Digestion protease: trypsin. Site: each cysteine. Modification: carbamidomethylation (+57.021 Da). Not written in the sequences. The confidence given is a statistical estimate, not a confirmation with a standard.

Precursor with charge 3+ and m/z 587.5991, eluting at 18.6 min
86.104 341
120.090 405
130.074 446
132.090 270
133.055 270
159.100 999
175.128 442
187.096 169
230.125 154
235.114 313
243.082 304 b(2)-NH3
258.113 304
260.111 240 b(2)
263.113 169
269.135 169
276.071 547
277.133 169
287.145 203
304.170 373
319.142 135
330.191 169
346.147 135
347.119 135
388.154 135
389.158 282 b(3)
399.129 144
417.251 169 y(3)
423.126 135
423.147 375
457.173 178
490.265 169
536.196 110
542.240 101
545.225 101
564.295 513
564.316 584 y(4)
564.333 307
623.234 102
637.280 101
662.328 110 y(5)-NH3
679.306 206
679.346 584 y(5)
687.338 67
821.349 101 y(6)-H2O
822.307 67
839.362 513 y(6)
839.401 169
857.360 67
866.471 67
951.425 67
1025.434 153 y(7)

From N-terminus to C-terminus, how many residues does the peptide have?
13 amino acid residues.

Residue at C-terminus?
Arginine (R).

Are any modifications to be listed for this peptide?
No, nothing to report.

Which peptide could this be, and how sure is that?
MQEFSLWCDFIER (99%)